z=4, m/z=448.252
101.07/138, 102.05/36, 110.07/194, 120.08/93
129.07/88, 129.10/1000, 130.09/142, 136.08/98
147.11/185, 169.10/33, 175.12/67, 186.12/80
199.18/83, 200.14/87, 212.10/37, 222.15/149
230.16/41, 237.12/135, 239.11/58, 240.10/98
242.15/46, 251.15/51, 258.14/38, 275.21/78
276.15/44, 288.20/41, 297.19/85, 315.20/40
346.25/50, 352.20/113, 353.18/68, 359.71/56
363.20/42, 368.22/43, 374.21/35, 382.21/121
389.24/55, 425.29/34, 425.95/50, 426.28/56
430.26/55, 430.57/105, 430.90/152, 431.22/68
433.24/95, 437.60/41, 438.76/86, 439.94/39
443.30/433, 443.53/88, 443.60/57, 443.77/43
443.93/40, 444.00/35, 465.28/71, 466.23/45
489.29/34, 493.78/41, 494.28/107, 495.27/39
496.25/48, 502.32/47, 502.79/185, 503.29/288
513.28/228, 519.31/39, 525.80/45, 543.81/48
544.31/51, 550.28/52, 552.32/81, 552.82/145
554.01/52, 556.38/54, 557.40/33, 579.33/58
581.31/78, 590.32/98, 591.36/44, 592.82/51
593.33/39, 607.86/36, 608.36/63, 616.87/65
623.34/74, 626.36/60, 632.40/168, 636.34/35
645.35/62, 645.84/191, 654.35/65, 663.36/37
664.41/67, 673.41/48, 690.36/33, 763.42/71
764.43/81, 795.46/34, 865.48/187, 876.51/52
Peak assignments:
- 147.11: y1
- 276.15: y2
- 389.24: y3
- 502.32: y4
- 865.48: y7
- 433.24: y7++
- 525.80: y9++
- 590.32: y10++
- 654.35: y11++
- 129.10: y1-H2O
- 130.09: y1-NH3
- 258.14: y2-H2O
- 581.31: y10-H2O++
- 645.35: y11-H2O++
- 645.84: y11-NH3++
- 239.11: b2-H2O
- 240.10: b2-NH3
- 352.20: b3-H2O
- 353.18: b3-NH3
- 465.28: b4-H2O
- 593.33: b5-H2O
- 101.07: a1
- 444.00: precursor-NH3++++
- 102.05: imm E
- 110.07: imm H
Peptide: QQLIQEGKPEHLLEK
Assignment confidence: high
PTMs: none
Calculated monoisotopic mass: 1788.9734 Da
Matched intensity: 36%
Residues the ladder does not order: Q1-I4, G7-K8, P9-H11
Likely also present: QLRDIHIQVKLPAKK (4+), giving b2 242.15, y2 275.21, y3 346.25, y4 443.30, b4 513.28, y5 556.38, b5 626.36, b6 763.42, b7 876.51

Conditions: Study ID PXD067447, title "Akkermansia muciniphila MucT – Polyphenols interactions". Origin (species): Akkermansia muciniphila ATCC BAA-835. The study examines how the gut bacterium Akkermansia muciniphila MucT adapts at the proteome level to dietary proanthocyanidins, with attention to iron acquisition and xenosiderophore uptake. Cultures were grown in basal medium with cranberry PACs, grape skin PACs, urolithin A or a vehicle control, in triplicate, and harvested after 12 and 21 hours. Experimental condition: strain: MucT (ATCC BAA-835); material: cells; medium: basal medium; treatment: vehicle control; time: 21 h. Cleavage enzyme: trypsin. The instrument in this experiment was Orbitrap Exploris 480; ions were fragmented by HCD.